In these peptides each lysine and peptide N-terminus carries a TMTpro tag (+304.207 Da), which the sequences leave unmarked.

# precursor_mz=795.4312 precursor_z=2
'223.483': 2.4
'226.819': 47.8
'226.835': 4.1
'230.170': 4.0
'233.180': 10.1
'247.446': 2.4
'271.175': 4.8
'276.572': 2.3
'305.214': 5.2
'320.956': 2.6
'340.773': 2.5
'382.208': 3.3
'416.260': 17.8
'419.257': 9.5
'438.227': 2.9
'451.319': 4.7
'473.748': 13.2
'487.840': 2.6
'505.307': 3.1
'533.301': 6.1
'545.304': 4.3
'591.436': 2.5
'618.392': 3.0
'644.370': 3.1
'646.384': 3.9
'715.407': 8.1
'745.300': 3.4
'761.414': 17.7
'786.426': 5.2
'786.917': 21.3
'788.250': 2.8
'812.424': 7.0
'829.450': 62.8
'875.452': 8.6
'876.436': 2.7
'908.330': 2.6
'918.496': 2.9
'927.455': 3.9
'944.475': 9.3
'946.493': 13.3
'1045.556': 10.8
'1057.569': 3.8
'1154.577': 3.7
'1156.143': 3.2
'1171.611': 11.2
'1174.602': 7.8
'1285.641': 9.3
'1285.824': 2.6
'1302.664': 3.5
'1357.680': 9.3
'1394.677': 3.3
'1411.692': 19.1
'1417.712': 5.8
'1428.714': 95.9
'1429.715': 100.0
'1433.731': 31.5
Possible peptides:
- NNLDNAVEQLR [99%]
Formula: C60[13C]7H113N19[15N]2O23
Theoretical neutral mass: 1588.8494 Da
Share of listed intensity explained: 41%
Bond coverage: 9 of 10
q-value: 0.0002
Peaks accounted for: 271.175 y2-NH3, 305.214 whole tag, 416.260 y3, 419.257 b1, 505.307 a2, 533.301 b2, 545.304 y4, 618.392 a3, 644.370 y5, 646.384 b3, 715.407 y6, 761.414 b4, 786.426 precursor-H2O^2, 786.917 precursor-NH3^2, 812.424 y7-NH3, 829.450 y7, 875.452 b5, 918.496 a6, 927.455 y8-NH3, 944.475 y8, 946.493 b6, 1045.556 b7, 1057.569 y9, 1154.577 y10-NH3, 1171.611 y10, 1174.602 b8, 1285.641 b9-NH3, 1302.664 b9

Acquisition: Digestion of the proteins employed trypsin. Acquisition was done on Orbitrap Fusion Lumos.